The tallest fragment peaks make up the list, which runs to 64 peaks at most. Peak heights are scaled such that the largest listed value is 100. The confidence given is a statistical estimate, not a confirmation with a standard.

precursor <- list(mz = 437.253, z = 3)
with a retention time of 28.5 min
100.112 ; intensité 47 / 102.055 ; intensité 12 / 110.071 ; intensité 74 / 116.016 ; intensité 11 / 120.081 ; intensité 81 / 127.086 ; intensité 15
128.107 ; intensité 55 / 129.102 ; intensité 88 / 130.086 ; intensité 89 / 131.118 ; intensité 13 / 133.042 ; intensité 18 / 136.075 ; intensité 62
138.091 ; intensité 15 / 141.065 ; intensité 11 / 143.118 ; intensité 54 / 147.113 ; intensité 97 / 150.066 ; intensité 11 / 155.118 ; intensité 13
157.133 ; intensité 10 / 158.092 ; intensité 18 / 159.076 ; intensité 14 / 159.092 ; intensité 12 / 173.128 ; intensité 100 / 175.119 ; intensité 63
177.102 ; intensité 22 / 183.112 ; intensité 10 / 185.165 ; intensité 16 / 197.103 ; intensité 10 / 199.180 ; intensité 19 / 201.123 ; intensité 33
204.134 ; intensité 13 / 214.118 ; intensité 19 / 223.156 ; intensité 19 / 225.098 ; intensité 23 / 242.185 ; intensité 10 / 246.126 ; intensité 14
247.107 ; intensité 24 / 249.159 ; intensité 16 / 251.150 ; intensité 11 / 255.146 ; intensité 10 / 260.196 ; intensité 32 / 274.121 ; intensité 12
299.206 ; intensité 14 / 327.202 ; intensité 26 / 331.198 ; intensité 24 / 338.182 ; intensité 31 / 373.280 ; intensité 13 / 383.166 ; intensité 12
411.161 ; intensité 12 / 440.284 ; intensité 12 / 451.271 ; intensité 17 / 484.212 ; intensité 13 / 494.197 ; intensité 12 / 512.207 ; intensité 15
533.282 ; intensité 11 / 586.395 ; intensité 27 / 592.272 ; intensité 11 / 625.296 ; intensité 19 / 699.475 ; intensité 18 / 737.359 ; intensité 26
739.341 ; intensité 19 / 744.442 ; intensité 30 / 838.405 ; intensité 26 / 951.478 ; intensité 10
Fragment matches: 147.113 = y1; 260.196 = y2; 373.280 = y3; 586.395 = y6; 699.475 = y7; 201.123 = b2; 838.405 = b9; 129.102 = y1-H2O; 130.086 = y1-NH3; 242.185 = y2-H2O; 183.112 = b2-H2O; 173.128 = a2; 214.118 = internal GGV; 327.202 = internal IGGV; 338.182 = internal SHI; 411.161 = internal GESH; 102.055 = immonium E; 110.071 = immonium H
Assignment: VTGESHIGGVLLK, 99%
Chemical formula: C58H100N16O18
Calculated monoisotopic mass: 1308.7402 Da
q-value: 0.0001
Measured neutral mass: 1308.737 Da
Stretches of unproven order: V1-T2, G3-H6

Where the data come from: Species listed for the study: Mycobacterium tuberculosis and Homo sapiens. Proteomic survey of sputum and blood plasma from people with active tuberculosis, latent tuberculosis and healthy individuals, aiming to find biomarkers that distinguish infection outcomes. Conditions of this sample: extract: FASP tryptic digest. Proteins were subjected to digestion with trypsin. Which instrument and fragmentation? Q Exactive and HCD.